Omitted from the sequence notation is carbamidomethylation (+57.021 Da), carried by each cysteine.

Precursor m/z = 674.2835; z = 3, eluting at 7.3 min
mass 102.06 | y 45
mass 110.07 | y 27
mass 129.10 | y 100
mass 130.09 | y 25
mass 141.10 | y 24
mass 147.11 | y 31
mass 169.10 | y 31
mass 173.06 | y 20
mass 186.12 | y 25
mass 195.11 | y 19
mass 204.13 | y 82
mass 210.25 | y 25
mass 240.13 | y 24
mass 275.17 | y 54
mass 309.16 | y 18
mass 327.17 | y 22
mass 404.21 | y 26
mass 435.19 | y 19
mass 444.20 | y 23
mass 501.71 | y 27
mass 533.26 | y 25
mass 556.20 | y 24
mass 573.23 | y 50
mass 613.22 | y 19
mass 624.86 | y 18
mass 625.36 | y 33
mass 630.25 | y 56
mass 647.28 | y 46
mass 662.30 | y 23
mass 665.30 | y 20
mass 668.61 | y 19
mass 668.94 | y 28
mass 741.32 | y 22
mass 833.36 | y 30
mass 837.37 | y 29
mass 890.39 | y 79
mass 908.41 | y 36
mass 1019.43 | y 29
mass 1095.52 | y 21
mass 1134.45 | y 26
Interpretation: [Carbamyl]-EREDGKEDEGGNEEEAGK
Chance of being right: 99%
PTMs: carbamylation on the N-terminus | Molecular formula: C77H121N25O39 | Calculated monoisotopic mass: 2019.8253 Da | Mass error: +1.6 ppm | Share of listed intensity explained: 70% | Backbone bonds with an ion: 13 of 17 | From protein: High mobility group nucleosome-binding domain-containing protein 5 (HMGN5, P82970) | Protein's organism: Homo sapiens | Neutral mass: 2019.829 Da
Explained peaks:
mass 102.06 | y 45 | label immonium E
mass 110.07 | y 27 | label none
mass 129.10 | y 100 | label y1-H2O
mass 130.09 | y 25 | label y1-NH3
mass 141.10 | y 24 | label none
mass 147.11 | y 31 | label y1
mass 169.10 | y 31 | label none
mass 173.06 | y 20 | label b1
mass 186.12 | y 25 | label y2-H2O
mass 195.11 | y 19 | label none
mass 204.13 | y 82 | label y2
mass 210.25 | y 25 | label none
mass 240.13 | y 24 | label none
mass 275.17 | y 54 | label y3
mass 309.16 | y 18 | label none
mass 327.17 | y 22 | label none
mass 404.21 | y 26 | label y4
mass 435.19 | y 19 | label b7-H2O++
mass 444.20 | y 23 | label b7++
mass 501.71 | y 27 | label b8++
mass 533.26 | y 25 | label y5
mass 556.20 | y 24 | label b4-NH3
mass 573.23 | y 50 | label b4
mass 613.22 | y 19 | label b5-NH3
mass 624.86 | y 18 | label none
mass 625.36 | y 33 | label none
mass 630.25 | y 56 | label b5
mass 647.28 | y 46 | label none
mass 662.30 | y 23 | label y6
mass 665.30 | y 20 | label none
mass 668.61 | y 19 | label precursor-NH3+++
mass 668.94 | y 28 | label precursor-NH3+++ isotope
mass 741.32 | y 22 | label b6-NH3
mass 833.36 | y 30 | label y8
mass 837.37 | y 29 | label none
mass 890.39 | y 79 | label y9
mass 908.41 | y 36 | label none
mass 1019.43 | y 29 | label y10
mass 1095.52 | y 21 | label none
mass 1134.45 | y 26 | label y11

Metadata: Species: Homo sapiens. Sample details: material: T lymphocyte nuclei; silac mix: resting vs IL-2 stimulated 5 min. Enzyme used for proteolysis: trypsin. Fragmentation technique: HCD.